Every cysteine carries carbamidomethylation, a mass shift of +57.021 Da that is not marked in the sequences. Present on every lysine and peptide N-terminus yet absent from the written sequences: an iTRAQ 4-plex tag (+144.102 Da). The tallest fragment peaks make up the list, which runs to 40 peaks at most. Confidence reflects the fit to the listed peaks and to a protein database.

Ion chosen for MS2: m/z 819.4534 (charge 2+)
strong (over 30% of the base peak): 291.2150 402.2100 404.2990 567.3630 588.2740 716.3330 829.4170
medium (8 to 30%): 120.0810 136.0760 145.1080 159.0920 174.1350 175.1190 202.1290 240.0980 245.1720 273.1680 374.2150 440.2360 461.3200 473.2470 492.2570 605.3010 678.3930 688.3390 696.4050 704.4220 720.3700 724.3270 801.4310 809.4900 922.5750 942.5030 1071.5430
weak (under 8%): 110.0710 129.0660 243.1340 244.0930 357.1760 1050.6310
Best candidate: GAEADQIIEYLK (confidence 0.99)
Mods: only the fixed ones
Monoisotopic mass: 1636.8916 Da
Precursor error: +0.4 ppm
Backbone bonds with an ion: 11 of 11
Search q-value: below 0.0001
Protein match: Aminoacyl tRNA synthase complex-interacting multifunctional protein 1 (Aimp1, P31230)
Protein positions: 15-26
Taxon: Mus musculus
Measured neutral mass: 1636.892 Da
Residues the ladder does not order: none
Labelled peaks:
291.2150 y1
716.3330 b6
588.2740 b5
402.2100 b3
404.2990 y2
567.3630 y3
829.4170 b7
473.2470 b4
696.4050 y4
273.1680 b2
809.4900 y5
374.2150 a3
145.1080 tag ion
136.0760 imm. Y
202.1290 b1
245.1720 a2
942.5030 b8
1071.5430 b9
688.3390 a6
922.5750 y6
174.1350 a1
678.3930 y4-H2O
244.0930 int(DQ)
243.1340 int(IE)
357.1760 int(DQI)
1050.6310 y7

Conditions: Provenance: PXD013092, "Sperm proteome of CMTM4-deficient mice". Sample organism: Mus musculus. The sample: material: sperm; itraq mix: Cmtm4 knockout and wild type. Proteins were proteolysed with trypsin. Instrument | Q Exactive.